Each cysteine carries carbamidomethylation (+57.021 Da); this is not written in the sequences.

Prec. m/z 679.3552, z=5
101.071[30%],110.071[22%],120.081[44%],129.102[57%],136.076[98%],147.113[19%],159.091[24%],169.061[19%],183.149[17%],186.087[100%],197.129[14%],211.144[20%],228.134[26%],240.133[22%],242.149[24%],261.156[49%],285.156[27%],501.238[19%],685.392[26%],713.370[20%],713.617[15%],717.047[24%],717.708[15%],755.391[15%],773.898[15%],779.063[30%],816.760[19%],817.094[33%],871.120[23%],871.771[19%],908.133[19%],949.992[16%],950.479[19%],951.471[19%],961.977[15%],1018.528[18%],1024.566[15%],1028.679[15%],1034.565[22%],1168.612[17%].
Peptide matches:
  ANVQLQQYLADLHEAEAWIKEKEPIVDNK, 90%
Modified residues: none
Theoretical neutral mass: 3391.7412 Da
Matched intensity: 69%
From protein: Spectrin alpha chain, erythrocytic 1 (Spta1, P08032)
Order taken from the database: A1-N2, Q4-Q7, E14-E23, P24-D27
Assigned peaks: 147.113 y1, 261.156 y2, 685.392 y6, 949.992 y16++, 1018.528 y17++, 717.047 y18+++, 755.391 y19+++, 779.063 y20+++, 816.760 y21+++, 871.120 y22+++, 186.087 b2, 285.156 b3, 129.102 y1-H2O, 169.061 b2-NH3, 183.149 int(PI-CO), 211.144 int(PI), 228.134 int(VQ), 242.149 int(QL), 101.071 imm. Q, 110.071 imm. H, 136.076 imm. Y, 159.091 imm. W, 817.094 y21+++ isotope

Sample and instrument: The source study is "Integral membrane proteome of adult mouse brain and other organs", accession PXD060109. Source organism: Mus musculus. Experimental condition: genotype: wild type; material: lung; extract: integral membrane fraction (carbonate-extracted); time: adult. The sample was digested using trypsin.